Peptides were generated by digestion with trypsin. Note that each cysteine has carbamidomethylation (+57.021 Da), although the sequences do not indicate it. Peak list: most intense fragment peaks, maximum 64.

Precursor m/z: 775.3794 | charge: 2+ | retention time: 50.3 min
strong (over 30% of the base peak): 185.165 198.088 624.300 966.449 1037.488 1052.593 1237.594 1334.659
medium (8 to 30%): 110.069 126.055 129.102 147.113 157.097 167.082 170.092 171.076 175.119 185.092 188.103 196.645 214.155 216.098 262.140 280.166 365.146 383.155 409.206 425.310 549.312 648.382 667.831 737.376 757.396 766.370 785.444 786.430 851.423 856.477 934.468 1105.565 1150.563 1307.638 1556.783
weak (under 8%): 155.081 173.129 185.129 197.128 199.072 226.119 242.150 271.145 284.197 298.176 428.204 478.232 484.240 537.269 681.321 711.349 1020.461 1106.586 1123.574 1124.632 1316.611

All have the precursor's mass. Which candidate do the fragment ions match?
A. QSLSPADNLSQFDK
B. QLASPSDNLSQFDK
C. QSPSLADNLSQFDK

Candidate C.

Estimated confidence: 99%
Fragment assignments: y9 = 1037.488, y12 = 1334.659, y8 = 966.449, y5 = 624.300, y11 = 1237.594, b2-H2O = 198.088, y10 = 1150.563, y7 = 851.423, prec-H2O++ = 766.370, b2 = 216.098, y3 = 409.206, int. SP = 185.092, a2 = 188.103, int. SP-CO = 157.097, y12++ = 667.831, b4-NH3 = 383.155, y1-H2O = 129.102, y1 = 147.113, int. SP-H2O = 167.082, y2 = 262.140, int. PSL-H2O = 280.166, y6 = 737.376, b2-NH3 = 199.072, y9-NH3 = 1020.461, y13++ = 711.349, b7-H2O = 681.321, int. PSLAD = 484.240, int. PSL = 298.176, y4 = 537.269, int. LA = 185.129